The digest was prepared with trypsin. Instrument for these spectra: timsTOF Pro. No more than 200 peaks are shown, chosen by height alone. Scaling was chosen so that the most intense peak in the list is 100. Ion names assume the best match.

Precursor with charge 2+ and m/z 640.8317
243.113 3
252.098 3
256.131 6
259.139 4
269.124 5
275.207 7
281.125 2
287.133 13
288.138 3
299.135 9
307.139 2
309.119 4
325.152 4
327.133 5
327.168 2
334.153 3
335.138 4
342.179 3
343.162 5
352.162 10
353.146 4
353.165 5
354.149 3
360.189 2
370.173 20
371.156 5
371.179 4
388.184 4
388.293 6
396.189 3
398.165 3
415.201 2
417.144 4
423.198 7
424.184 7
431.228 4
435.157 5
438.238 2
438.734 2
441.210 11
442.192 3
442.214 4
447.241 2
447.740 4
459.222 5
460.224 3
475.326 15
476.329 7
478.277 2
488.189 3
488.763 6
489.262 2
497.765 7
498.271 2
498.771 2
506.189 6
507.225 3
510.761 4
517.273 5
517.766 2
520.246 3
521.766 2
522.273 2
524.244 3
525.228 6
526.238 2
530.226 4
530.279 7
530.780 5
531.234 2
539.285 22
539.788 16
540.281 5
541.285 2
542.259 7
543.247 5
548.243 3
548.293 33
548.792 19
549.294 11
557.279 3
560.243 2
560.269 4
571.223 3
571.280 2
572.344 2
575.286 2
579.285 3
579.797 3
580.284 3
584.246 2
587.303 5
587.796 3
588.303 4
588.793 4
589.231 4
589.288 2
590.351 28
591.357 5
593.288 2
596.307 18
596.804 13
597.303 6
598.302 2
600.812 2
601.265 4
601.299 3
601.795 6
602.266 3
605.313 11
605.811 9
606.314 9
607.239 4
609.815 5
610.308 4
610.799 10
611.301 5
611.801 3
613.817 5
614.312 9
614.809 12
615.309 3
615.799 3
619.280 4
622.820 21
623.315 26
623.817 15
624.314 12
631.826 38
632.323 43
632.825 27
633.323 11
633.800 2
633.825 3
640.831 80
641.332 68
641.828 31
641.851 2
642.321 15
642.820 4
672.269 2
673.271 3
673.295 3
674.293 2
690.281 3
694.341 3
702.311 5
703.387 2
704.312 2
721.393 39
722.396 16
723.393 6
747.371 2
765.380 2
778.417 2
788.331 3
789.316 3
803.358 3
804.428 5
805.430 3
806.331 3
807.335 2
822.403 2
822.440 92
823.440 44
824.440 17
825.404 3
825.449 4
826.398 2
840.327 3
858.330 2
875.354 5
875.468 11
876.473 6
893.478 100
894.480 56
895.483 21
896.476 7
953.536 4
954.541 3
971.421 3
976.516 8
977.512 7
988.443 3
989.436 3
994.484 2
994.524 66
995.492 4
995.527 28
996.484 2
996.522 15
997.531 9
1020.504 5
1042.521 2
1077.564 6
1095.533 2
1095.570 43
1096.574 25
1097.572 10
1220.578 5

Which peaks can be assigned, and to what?
y2 +KK at 275.21, y3 +I at 388.29, y4 +S at 475.33, y5 +D at 590.35, y6 +M at 721.39, y7 +T at 822.44, y8 +A at 893.48, y8^2 at 447.24, y9 +T at 994.52, y9^2 at 497.77, y10 +T at 1095.57, y10^2 at 548.29, y11^2 +N at 605.31, b3 +ANT at 287.13, b4 +T at 388.18, b5 +A at 459.22, b6 +T at 560.27, b8 +MD at 806.33, y5-H2O at 572.34, y6-H2O at 703.39, y7-H2O at 804.43, y8-H2O at 875.47, y8-H2O^2 at 438.24, y8-NH3^2 at 438.73, y9-H2O at 976.52, y9-H2O^2 at 488.76, y10-H2O at 1077.56, y10-H2O^2 at 539.29, y11-H2O^2 at 596.31, b3-H2O at 269.12, b4-H2O at 370.17, b4-NH3 at 371.16, b5-H2O at 441.21, b5-NH3 at 442.19, b6-H2O at 542.26, b6-NH3 at 543.25, b7-H2O at 673.30, b8-H2O at 788.33, b8-NH3 at 789.32, b9-H2O at 875.35, b10-H2O at 988.44, a3 at 259.14, a4 at 360.19, a5 at 431.23, precursor-H2O^2 at 631.83, precursor-NH3^2 at 632.32, precursor^2 at 640.83, TMDS internal at 435.16, b3 iso1 at 288.14, b4-H2O iso1 at 371.18, b5-H2O iso1 at 442.21, b5 iso1 at 460.22, y4 iso1 at 476.33, y9-H2O^2 iso1 at 489.26, y9^2 iso1 at 498.27, y9^2 iso2 at 498.77, y10-H2O^2 iso1 at 539.79, y10^2 iso1 at 548.79, y10^2 iso2 at 549.29, y5 iso1 at 591.36, y11-H2O^2 iso1 at 596.80, y11-H2O^2 iso2 at 597.30, y11^2 iso1 at 605.81, y11^2 iso2 at 606.31, precursor-NH3^2 iso1 at 632.83, precursor-NH3^2 iso2 at 633.32, precursor-NH3^2 iso3 at 633.83, precursor^2 iso1 at 641.33, precursor^2 iso2 at 641.83, b7-H2O iso1 at 674.29, y6 iso1 at 722.40, y6 iso2 at 723.39, y7-H2O iso1 at 805.43, b8 iso1 at 807.34, y7 iso1 at 823.44, y7 iso2 at 824.44, y7 iso3 at 825.45, y8-H2O iso1 at 876.47, y8 iso1 at 894.48, y8 iso2 at 895.48, y9-H2O iso1 at 977.51, y9 iso1 at 995.53, y10 iso1 at 1096.57, y10 iso2 at 1097.57

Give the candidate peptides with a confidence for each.
ANTTATMDSIKK
Confidence: 0.99

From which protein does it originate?
Tropomyosin (EDS130_LOCUS26412, A0A814XVR1, Adineta ricciae), residues 5 to 16 (other genes whose proteins hold it: 9).